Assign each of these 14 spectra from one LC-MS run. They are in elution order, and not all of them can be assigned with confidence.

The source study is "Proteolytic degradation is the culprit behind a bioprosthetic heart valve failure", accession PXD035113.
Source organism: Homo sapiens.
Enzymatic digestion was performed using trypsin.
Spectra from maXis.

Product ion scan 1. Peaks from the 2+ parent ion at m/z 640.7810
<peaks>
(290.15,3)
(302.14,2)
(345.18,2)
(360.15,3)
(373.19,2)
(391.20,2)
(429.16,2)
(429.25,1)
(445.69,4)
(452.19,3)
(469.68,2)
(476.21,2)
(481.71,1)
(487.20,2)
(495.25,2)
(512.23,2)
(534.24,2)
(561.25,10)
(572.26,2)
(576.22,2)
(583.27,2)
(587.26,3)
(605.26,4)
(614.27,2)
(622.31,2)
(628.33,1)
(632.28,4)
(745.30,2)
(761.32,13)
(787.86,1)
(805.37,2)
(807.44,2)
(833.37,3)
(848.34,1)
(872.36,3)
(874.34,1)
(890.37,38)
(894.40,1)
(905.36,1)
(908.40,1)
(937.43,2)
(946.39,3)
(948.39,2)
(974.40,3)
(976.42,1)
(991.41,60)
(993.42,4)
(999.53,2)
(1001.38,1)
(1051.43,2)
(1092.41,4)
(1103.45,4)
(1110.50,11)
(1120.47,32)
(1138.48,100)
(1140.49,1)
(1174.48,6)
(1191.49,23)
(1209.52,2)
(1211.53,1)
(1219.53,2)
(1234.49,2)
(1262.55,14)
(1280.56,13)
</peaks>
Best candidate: no confident match

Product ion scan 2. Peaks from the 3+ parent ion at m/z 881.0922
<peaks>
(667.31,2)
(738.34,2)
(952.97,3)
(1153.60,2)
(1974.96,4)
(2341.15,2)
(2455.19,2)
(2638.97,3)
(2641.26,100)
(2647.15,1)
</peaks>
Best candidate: GEGGPP(+15.99)GVAGPP(+15.99)GGSGPAGP(+15.99)P(+15.99)GPQGVKGER (confidence 0.15); GEGGPP(+15.99)GVAGPP(+15.99)GGSGPAGPP(+15.99)GP(+15.99)QGVKGER (confidence 0.15); another sequence or form (confidence 0.70)
Peak labels, assuming the first: 2641.26 precursor, 1974.96 y22, 1153.60 y11, 667.31 b8, 2341.15 y26, 2455.19 y28, 738.34 b9

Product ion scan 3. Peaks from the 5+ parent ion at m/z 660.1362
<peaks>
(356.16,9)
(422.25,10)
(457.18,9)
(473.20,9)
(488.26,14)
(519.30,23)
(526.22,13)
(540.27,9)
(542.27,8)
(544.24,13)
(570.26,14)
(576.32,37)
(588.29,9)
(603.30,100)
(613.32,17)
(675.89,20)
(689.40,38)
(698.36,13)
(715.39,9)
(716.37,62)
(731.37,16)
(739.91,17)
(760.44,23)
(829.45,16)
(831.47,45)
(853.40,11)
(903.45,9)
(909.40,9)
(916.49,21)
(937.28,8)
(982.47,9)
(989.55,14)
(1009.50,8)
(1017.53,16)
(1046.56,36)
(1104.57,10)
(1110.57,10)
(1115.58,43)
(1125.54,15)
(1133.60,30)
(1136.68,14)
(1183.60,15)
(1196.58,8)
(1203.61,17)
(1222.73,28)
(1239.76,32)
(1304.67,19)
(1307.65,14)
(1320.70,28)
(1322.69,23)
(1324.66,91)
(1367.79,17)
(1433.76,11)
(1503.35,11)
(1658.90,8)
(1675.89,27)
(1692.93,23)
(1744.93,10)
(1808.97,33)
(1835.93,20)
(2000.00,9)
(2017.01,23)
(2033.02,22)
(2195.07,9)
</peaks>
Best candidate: KGHVLFRPTVSQQQS(-18.01)C(+57.02)PTC(+57.02)STSLLNGHFK (confidence 0.35); another sequence or form (confidence 0.65)
Peak labels: 1675.89 b15, 2017.01 b18-NH3, 1835.93 b16, 675.89 b12 2+, 739.91 b13 2+, 731.37 y13 2+, 1017.53 b18 2+, 829.45 b15-H2O 2+, 488.26 y4, 698.36 y6-NH3, 422.25 b4, 715.39 y6, 1658.90 b15-NH3

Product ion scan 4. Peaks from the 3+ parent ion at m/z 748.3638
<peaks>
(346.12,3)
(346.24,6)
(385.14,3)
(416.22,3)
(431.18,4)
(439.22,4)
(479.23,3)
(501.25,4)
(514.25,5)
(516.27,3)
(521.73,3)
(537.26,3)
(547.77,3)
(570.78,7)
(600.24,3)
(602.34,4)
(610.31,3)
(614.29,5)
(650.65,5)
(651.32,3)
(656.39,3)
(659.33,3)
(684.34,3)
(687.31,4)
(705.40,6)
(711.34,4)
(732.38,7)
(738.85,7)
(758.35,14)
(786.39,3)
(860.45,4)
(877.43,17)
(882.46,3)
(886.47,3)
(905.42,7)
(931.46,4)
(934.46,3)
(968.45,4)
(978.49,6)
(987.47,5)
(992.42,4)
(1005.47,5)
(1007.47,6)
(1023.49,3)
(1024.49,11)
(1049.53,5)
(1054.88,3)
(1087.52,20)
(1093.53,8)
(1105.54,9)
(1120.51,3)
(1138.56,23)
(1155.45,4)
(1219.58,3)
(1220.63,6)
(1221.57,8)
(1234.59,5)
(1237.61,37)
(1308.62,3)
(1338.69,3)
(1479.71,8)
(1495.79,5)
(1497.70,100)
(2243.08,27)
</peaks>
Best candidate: LYHSE(+57.02)AFTVNFGDTEEAKK (confidence 0.20); LYH(+57.02)SEAFTVNFGDTEEAKK (confidence 0.10); (+57.02)-LYHSEAFTVNFGDTEEAKK (confidence 0.10); another sequence or form (confidence 0.60)
Peak labels, assuming the first: 1237.61 y11, 2243.08 precursor, 1087.52 b9-H2O, 877.43 y8, 758.35 b6, 1024.49 y9, 1105.54 b9, 905.42 b7, 1007.47 y9-NH3, 346.24 y3, 431.18 internal-TEEA, 501.25 b4, 687.31 b5, 439.22 y8 2+, 1219.58 b10, 346.12 internal-DTE, 1120.51 y10-H2O, 610.31 y11-H2O 2+

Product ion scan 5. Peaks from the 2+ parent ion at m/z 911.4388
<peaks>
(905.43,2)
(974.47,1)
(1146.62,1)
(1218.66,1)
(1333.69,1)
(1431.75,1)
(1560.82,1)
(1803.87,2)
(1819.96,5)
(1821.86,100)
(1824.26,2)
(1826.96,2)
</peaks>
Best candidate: TC(+57.02)EVDALKGTNESLER (confidence 0.85); another sequence or form (confidence 0.15)
Peak labels: 1821.86 precursor, 905.43 y8, 1431.75 y13, 1146.62 y10, 974.47 b9

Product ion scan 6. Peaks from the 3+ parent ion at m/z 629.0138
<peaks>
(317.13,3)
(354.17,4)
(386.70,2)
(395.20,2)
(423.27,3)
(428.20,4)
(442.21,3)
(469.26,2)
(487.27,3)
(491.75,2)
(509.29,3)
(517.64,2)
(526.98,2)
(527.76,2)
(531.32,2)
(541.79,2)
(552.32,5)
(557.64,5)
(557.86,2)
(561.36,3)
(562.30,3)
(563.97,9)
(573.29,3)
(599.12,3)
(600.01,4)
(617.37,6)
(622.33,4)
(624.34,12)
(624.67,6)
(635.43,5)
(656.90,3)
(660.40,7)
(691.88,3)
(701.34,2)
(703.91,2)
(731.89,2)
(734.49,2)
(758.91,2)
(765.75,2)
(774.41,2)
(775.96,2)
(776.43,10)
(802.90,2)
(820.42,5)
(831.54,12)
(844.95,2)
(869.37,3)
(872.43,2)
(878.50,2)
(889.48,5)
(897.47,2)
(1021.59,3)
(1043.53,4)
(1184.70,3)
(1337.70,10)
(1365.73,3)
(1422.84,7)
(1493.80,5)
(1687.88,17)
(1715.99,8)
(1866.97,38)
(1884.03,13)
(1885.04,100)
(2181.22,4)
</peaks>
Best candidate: no reliable match

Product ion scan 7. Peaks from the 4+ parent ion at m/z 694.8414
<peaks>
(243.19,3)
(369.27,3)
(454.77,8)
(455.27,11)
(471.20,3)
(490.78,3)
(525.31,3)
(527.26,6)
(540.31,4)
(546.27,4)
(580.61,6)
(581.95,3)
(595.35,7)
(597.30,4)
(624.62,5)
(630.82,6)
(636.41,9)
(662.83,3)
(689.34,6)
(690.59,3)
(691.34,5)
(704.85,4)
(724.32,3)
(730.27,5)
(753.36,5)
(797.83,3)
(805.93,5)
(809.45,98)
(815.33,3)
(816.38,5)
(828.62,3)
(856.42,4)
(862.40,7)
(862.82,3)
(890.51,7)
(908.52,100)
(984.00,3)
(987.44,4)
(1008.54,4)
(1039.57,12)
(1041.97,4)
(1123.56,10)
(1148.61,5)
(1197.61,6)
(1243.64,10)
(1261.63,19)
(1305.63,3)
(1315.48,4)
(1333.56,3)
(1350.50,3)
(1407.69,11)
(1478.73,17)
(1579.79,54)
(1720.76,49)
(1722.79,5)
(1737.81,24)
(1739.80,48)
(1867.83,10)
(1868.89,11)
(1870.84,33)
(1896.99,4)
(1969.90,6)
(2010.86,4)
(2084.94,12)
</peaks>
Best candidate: LVRPEVDVM(+15.99)C(+57.02)T(-18.01)AFHDNEETFLKK (confidence 0.90)
Peak labels: 908.52 b8, 809.45 b7, 1478.73 y12, 1407.69 y11, 1123.56 y9, 636.41 y5, 454.77 b8 2+, 890.51 b8-H2O, 595.35 b5, 630.82 y10 2+, 1041.97 y17 2+, 1008.54 y8, 690.59 precursor-NH3 4+

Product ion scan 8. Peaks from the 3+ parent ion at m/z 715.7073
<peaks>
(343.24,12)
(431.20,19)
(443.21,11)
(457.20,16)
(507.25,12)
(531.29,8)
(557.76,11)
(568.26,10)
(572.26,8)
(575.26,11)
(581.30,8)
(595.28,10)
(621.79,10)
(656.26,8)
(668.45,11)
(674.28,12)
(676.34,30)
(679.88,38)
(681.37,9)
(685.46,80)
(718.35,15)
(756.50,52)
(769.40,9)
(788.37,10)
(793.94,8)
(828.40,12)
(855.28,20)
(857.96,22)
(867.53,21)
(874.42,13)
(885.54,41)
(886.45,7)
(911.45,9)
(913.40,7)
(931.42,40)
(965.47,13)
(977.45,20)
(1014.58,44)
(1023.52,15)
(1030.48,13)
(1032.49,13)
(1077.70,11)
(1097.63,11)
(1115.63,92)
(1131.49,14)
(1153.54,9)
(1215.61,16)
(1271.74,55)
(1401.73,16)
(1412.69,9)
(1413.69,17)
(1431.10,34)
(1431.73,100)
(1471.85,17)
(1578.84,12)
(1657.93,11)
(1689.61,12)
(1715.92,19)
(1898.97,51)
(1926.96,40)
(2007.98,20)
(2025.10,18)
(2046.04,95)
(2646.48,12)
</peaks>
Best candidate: VFSN(-17.03)GADLSGVTEEAPLKLSK (confidence 0.70); another sequence or form (confidence 0.30)
Peak labels: 2046.04 y20, 1115.63 y10, 685.46 y6, 1271.74 y12, 756.50 y7, 1898.97 y19, 1014.58 y9, 885.54 y8, 931.42 b10, 679.88 y13 2+, 857.96 y17 2+, 867.53 y8-H2O, 431.20 b4, 1471.85 y14, 1023.52 y20 2+, 1030.48 b11, 674.28 b7, 343.24 y6 2+, 668.45 y6-NH3, 1097.63 y10-H2O, 793.94 y15 2+, 656.26 b7-H2O, 913.40 b10-H2O

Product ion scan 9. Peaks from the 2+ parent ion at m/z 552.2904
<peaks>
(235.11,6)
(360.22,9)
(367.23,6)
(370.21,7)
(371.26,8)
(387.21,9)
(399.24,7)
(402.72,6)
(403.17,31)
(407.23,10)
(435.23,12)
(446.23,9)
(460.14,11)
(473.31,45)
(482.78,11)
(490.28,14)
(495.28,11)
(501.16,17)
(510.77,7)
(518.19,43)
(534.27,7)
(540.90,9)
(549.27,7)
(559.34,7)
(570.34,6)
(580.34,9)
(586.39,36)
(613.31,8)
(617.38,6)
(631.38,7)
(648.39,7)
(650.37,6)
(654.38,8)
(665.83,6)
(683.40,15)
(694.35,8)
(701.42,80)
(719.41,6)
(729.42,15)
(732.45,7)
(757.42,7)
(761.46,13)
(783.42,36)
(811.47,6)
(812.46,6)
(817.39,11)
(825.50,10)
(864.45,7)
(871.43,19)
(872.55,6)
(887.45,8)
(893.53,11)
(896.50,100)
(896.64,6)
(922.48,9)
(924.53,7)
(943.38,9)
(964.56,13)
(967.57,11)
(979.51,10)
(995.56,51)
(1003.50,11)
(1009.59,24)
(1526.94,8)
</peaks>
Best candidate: E(-18.01)YQDLLNVK (confidence 0.85); another sequence or form (confidence 0.15)
Peak labels: 701.42 y6, 473.31 y4, 518.19 b4, 586.39 y5, 403.17 b3, 501.16 b4-NH3, 683.40 y6-H2O, 360.22 y3, 812.46 y7-NH3, 811.47 y7-H2O

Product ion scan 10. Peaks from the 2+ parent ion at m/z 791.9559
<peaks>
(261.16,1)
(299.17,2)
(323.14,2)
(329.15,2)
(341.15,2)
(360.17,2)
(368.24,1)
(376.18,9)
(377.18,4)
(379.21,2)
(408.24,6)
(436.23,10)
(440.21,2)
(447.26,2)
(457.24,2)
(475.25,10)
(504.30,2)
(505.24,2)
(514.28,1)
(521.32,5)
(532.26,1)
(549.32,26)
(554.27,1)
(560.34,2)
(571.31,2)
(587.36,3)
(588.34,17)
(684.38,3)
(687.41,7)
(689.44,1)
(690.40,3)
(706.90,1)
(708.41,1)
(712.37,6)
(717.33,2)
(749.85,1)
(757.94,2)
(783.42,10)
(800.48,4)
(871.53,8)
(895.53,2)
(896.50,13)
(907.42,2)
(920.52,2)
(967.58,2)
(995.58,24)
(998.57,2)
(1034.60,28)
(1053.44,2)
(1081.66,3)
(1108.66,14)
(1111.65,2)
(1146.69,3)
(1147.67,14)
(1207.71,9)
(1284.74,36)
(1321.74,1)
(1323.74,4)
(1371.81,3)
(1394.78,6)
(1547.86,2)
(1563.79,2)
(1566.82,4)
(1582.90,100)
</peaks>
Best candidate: GLQHLYALVLVNN(+0.98)K (confidence 0.55); GLQHLYALVLVN(+0.98)NK (confidence 0.45)
Peak labels, assuming the first: 1582.90 precursor, 1284.74 y11, 1034.60 y9, 549.32 b5, 995.58 b9, 588.34 y5, 1147.67 y10, 1108.66 b10, 896.50 b8, 475.25 y4, 783.42 b7, 436.23 b4, 1207.71 b11, 376.18 y3, 871.53 y8, 687.41 y6, 712.37 b6, 408.24 a4, 521.32 a5, 800.48 y7, 329.15 internal-VNN(+0.98), 571.31 y5-NH3, 379.21 internal-LQH, 447.26 internal-YALV, 967.58 a9, 457.24 y4-H2O, 299.17 b3, 706.90 y12 2+, 1321.74 b12

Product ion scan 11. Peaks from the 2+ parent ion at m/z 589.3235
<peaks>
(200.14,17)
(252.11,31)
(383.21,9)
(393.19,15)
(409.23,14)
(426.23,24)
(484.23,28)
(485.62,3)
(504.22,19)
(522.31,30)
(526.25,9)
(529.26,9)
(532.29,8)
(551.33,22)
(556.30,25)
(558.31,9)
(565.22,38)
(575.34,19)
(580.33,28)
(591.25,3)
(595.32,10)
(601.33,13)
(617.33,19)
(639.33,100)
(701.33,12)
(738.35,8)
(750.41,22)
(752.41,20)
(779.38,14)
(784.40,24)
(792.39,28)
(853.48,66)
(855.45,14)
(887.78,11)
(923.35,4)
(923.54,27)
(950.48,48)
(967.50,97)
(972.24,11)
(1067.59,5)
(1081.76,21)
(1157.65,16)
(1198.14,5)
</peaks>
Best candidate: PLNTIIFM(+15.99)GR (confidence 0.75); another sequence or form (confidence 0.25)
Peak labels: 639.33 y5, 967.50 y8, 950.48 y8-NH3, 426.23 b4, 752.41 y6, 526.25 y4, 532.29 y9-NH3 2+

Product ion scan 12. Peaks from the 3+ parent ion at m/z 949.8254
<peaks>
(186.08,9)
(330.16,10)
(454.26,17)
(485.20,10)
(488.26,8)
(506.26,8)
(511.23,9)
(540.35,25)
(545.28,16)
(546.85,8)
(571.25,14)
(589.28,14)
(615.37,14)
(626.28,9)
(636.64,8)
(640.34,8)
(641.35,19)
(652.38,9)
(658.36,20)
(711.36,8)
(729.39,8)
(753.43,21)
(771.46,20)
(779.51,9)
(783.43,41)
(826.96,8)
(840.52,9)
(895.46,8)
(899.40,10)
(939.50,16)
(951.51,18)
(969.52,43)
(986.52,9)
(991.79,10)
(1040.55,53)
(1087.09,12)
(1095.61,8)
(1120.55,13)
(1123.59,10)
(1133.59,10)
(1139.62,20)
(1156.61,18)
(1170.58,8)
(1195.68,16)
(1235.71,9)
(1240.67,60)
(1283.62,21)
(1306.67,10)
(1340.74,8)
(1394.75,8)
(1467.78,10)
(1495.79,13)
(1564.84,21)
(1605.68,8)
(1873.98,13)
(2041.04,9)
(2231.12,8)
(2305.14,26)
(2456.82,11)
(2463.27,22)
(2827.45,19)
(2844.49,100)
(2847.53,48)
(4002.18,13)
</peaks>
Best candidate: unassigned

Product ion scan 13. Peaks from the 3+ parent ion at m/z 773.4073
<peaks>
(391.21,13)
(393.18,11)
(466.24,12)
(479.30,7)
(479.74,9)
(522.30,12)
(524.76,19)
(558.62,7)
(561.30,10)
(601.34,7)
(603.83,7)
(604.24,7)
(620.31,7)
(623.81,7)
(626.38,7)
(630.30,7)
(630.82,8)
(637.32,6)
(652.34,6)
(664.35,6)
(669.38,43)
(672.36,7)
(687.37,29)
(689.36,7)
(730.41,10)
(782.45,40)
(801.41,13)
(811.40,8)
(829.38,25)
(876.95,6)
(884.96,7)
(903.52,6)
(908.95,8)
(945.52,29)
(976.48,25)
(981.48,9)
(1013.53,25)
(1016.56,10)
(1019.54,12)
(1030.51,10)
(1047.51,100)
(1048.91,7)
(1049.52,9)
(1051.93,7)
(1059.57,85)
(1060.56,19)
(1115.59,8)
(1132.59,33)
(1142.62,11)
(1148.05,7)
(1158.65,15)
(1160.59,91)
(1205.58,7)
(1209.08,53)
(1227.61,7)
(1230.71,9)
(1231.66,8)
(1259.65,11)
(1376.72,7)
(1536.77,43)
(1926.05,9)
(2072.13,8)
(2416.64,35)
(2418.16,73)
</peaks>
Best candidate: ELDRDTVFALVNYIFFK(+43.01)GK (confidence 0.35); ELDRDTVFALVNYIFFKGK(+43.01) (confidence 0.05); another sequence or form (confidence 0.60)
Peak labels, assuming the first: 1047.51 b9, 1160.59 b10, 1059.57 y8, 669.38 y5, 1536.77 b13, 782.45 y6, 945.52 y7, 976.48 b8, 466.24 internal-FFK(+43.01), 522.30 y4, 1259.65 b11, 1049.52 b17-NH3 2+, 479.74 b8-H2O 2+, 811.40 b7-H2O, 1231.66 a11, 652.34 y5-NH3

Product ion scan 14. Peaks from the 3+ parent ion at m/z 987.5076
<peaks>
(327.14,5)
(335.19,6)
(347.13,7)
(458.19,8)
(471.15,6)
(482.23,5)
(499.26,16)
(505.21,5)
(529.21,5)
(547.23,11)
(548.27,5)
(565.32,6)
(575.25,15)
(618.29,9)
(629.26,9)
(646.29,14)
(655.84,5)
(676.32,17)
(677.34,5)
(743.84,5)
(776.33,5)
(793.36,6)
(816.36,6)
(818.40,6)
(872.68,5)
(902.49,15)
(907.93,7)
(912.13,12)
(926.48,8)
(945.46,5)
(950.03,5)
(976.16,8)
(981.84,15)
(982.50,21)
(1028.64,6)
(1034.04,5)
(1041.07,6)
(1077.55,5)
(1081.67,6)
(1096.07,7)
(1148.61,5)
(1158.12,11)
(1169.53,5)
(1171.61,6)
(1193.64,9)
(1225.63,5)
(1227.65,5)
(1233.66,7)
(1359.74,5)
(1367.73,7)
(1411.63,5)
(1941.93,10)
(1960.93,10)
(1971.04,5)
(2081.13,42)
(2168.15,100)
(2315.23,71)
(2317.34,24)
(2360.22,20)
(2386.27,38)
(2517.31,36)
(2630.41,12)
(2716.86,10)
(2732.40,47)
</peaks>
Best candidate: no reliable match